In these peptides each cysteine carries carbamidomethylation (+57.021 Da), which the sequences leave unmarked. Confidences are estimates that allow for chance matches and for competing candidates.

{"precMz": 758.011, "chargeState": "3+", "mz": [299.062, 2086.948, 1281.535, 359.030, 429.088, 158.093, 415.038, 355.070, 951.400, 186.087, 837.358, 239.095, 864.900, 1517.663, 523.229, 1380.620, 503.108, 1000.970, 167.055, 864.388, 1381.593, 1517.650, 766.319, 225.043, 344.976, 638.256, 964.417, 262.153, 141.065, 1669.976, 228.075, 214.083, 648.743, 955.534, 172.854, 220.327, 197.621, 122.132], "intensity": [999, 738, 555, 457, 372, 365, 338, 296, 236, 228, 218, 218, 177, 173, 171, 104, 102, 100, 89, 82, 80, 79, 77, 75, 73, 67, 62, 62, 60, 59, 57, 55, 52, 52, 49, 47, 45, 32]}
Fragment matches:
- y4, 523.23
- y5 +D, 638.26
- y6 +Q, 766.32
- y7 +A, 837.36
- y8 +N, 951.40
- y11 +CAV, 1281.54
- y12 +V, 1380.62
- y13 +H, 1517.66
- y15++ +PL, 864.39
- y19, 2086.95
- b2 +NA, 186.09
- a2, 158.09
Best candidate: NASGNTPLHVCAVNAQDSCTR, probability 99%
Elemental formula: C89H146N32O34S2
Calculated mass: 2271.0121 Da
Bonds covered: 10 of 20
Order taken from the database: N1-A2, S3-T6, P7-L8, C11-V13, S18-R21

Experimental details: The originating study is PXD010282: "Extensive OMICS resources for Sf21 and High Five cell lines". The study's record names Spodoptera frugiperda and Trichoplusia ni. The sample: strain: High Five; material: cells; extract: tryptic peptides, high pH reversed-phase prefractionated; method: MaxQuant Andromeda peak list, HCD FTMS. The sample was digested using trypsin. These are deconvoluted peaks, so an ion of higher charge, the precursor included, can appear at its 1+ m/z.